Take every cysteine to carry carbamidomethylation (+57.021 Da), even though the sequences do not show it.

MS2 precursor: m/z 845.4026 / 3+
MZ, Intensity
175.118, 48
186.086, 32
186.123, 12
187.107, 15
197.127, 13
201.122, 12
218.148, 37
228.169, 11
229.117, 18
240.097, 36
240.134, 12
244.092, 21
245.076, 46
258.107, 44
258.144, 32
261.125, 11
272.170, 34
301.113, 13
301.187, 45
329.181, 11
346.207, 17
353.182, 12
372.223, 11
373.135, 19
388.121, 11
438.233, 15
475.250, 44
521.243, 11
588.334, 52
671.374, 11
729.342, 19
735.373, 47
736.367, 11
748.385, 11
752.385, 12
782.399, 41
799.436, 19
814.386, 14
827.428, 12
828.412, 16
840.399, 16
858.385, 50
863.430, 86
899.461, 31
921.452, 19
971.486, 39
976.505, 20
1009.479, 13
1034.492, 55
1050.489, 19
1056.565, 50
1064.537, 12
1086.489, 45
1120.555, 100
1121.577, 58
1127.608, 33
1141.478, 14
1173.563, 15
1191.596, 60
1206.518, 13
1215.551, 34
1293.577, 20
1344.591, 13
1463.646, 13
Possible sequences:
#1 VKDQEEELDEQAGSIQM(+15.99)LEQAK | 0.99
Modified residues: oxidation on M17
Formula: C104H172N28O43S
Mass error: +0.2 ppm
Share of listed intensity explained: 48%
Backbone bonds with an ion: 15 of 21
Measured neutral mass: 2533.186 Da
Interpreted peaks: y2-NH3 = 201.122, y2 = 218.148, b2 = 228.169, int. GSI-H2O = 240.134, int. GSI = 258.144, y3-NH3 = 329.181, y3 = 346.207, int. DQE = 373.135, y4 = 475.250, y5 = 588.334, y6-CH4SO = 671.374, b6 = 729.342, y6 = 735.373, b7 = 858.385, y7 = 863.430, b8 = 971.486, y8 = 976.505, y10-CH4SO = 1056.565, b9 = 1086.489, y10 = 1120.555, y11-CH4SO = 1127.608, y11 = 1191.596, b10 = 1215.551

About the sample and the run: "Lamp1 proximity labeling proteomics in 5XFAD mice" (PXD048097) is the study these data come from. The biological source of the sample is Mus musculus. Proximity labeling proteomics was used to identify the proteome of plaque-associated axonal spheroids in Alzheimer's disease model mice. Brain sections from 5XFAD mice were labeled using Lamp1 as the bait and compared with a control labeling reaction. Conditions of this sample: treatment: proximity labeling with Lamp1 bait. The enzyme used for digestion was trypsin. Mass spectrometer: Q Exactive. Fragmentation method: HCD.